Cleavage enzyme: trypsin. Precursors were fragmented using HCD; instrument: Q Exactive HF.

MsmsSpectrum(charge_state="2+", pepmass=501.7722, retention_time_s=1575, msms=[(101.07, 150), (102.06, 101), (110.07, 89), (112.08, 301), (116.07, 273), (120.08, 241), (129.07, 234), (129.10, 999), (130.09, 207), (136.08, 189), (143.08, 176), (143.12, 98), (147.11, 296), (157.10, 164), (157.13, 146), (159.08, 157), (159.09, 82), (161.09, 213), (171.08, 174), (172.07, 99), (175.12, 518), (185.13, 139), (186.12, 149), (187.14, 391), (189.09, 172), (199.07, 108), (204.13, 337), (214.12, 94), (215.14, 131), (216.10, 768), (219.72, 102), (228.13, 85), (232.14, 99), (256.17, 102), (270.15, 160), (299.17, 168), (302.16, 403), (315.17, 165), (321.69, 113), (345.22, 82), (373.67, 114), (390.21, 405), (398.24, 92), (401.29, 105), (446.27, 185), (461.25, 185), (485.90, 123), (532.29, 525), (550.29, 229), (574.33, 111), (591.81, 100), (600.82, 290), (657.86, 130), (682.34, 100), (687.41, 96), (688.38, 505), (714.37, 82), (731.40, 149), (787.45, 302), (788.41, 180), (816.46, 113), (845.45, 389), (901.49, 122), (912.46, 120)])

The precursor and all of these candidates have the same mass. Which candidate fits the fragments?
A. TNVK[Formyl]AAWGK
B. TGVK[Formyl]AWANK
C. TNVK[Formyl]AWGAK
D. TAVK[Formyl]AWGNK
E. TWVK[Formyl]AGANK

Candidate A: TNVK[Formyl]AAWGK.

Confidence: fairly high, 90%
Fragment matches:
147.11,y1
204.13,y2
390.21,y3
461.25,y4
532.29,y5
688.38,y6
787.45,y7
901.49,y8
216.10,b2
315.17,b3
129.10,y1-H2O
130.09,y1-NH3
186.12,y2-H2O
199.07,b2-NH3
299.17,internal-K[Formyl]AA
398.24,internal-VK[Formyl]AA
159.09,imm. W